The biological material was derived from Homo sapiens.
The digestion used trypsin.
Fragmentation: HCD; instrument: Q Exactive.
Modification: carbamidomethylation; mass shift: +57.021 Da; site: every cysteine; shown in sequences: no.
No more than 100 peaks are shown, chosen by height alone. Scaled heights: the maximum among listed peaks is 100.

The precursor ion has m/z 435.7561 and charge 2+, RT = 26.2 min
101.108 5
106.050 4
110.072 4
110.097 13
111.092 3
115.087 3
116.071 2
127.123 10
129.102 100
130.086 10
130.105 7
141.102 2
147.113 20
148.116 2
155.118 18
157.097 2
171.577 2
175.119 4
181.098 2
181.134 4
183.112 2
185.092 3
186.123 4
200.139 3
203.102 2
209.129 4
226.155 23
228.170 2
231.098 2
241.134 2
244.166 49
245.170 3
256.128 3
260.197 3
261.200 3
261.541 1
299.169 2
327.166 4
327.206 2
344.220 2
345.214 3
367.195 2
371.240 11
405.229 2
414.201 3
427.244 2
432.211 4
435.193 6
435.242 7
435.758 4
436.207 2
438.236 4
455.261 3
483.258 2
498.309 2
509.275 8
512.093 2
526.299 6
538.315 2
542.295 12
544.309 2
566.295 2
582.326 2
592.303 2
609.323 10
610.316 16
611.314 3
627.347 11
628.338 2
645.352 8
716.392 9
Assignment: [Delta:H(2)C(2)]-KATGAATPK
Certainty: highly likely
Precursor mass error: +0.7 ppm; Intensity explained: 69%; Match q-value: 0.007; Observed mass: 869.498 Da
Peak identities:
ion	m/z
y1-H2O+	129.102
y2+	244.166
b2+	226.155
y1+	147.113
b1+	155.118
b7-NH3+	610.316
b7+	627.347
y1-NH3+	130.086
a1+	127.123
y8+	716.392
y7+	645.352
b6-NH3+	509.275
y1-H2O+ 13C	130.105
b6+	526.299
immonium K	101.108
b5-NH3+	438.236
b2-NH3+	209.129
precursor++	435.758
y3+	345.214
b7-NH3+ 13C	611.314
b5+	455.261
y2+ 13C	245.170
precursor-NH3++	427.244
b3+	327.206
y6+	544.309
b4-NH3+	367.195
y1+ 13C	148.116